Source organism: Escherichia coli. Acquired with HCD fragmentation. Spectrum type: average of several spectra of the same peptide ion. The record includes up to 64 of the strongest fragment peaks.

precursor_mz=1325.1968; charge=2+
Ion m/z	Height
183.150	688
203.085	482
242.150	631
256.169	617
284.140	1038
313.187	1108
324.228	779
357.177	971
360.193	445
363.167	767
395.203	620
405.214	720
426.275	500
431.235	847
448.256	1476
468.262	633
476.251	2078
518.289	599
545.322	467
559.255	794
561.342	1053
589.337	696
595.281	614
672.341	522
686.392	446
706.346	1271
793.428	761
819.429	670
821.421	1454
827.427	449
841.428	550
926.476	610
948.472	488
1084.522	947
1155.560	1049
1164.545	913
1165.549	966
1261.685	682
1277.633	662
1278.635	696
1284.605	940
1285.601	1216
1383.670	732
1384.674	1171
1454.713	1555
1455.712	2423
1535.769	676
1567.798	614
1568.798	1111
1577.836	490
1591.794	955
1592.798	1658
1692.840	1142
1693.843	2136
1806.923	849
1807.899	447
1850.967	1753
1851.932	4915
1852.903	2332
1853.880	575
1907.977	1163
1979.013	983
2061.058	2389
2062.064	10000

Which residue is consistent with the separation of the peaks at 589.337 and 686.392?
Gap: 97.055 | Match: proline (P) | Residue mass: 97.053

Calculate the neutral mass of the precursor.
(m/z − 1.00728) × 2 = 2648.379 Da.

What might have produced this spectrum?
{"AALYGIPLPWIAVEAGWFVAEYGR": "firm"}

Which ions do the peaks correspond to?
b3: 256.169
IPL internal: 324.228
VEAG internal: 357.177
y3: 395.203
ALYG internal: 405.214
YGIP internal: 431.235
a5: 448.256
PWIA internal: 468.262
b5: 476.251
a6: 561.342
b6: 589.337
y5: 595.281
b7: 686.392
y7: 841.428
y9: 1084.522
y10: 1155.560
y11: 1284.605
y11 isotope: 1285.601
y12: 1383.670
y12 isotope: 1384.674
y13: 1454.713
y13 isotope: 1455.712
y14: 1567.798
y14 isotope: 1568.798
y18: 2061.058

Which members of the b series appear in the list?
b3, b5, b6 and b7.